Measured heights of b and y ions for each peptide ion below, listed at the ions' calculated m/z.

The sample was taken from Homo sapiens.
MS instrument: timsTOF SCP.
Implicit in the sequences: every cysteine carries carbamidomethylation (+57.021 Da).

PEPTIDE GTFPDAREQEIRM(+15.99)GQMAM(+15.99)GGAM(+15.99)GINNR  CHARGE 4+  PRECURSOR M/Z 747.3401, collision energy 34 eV
403.198/401 <b4>
403.205/387 <y3>
453.217/752 <y9^2>
516.289/541 <y4>
562.253/243 <y11^2>
573.310/1000 <y5>
720.346/414 <y6>
848.404/432 <y8>
905.426/149 <y9>
932.427/464 <b16^2>
967.946/406 <b17^2>
1041.464/252 <b18^2>

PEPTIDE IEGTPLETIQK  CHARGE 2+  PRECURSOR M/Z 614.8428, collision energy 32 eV
243.134/737 <b2>
275.171/644 <y2>
300.155/737 <b3>
388.255/850 <y3>
401.203/425 <b4>
489.303/456 <y4>
498.256/431 <b5>
611.340/350 <b6>
618.346/844 <y5>
731.430/569 <y6>
740.383/413 <b7>
828.483/1000 <y7>
841.430/331 <b8>
929.530/575 <y8>
986.552/556 <y9>
1082.573/413 <b10>
1115.594/375 <y10>

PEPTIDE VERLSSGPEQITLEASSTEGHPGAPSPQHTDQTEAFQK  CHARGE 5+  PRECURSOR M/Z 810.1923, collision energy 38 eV
478.246/682 <b9^2>
498.303/323 <b4>
542.275/597 <b10^2>
585.336/234 <b5>
598.817/549 <b11^2>
649.341/690 <b12^2>
672.367/407 <b6>
715.339/642 <y12^2>
729.389/1000 <b7>
807.381/553 <y14^2>
919.937/615 <y17^2>
955.484/239 <b9>
1067.500/327 <y9>
1083.543/111 <b10>
1204.559/376 <y10>

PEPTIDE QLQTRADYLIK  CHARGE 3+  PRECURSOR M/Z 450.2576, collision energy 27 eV
260.197/689 <y2>
490.282/1000 <y8^2>
536.344/421 <y4>
554.311/586 <y9^2>
610.854/669 <y10^2>
722.408/393 <y6>
813.421/414 <b7>

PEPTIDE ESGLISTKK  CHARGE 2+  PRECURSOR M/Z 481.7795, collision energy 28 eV
376.255/807 <y3>
463.287/879 <y4>
576.372/766 <y5>
689.456/1000 <y6>
746.477/807 <y7>
833.509/476 <y8>

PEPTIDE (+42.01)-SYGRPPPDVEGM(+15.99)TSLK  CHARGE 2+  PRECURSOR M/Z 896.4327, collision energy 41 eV
347.229/1000 <y3>
350.135/595 <b3>
448.277/750 <y4>
506.236/931 <b4>
652.333/328 <y6>
880.444/604 <y8>
912.421/517 <b8>
1011.489/741 <b9>
1140.532/259 <b10>
1286.630/422 <y12>

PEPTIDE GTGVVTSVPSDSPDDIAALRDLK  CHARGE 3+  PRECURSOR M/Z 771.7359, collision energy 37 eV
216.098/559 <b3>
315.166/845 <b4>
414.235/571 <b5>
515.282/559 <b6>
531.325/360 <y4>
602.314/646 <b7>
644.409/503 <y5>
657.357/391 <y12^2>
701.383/360 <b8>
786.483/541 <y7>
806.912/1000 <y15^2>
856.447/727 <y16^2>
899.963/404 <y17^2>
950.487/565 <y18^2>
1000.021/677 <y19^2>
1000.495/876 <b11>
1084.047/292 <b22^2>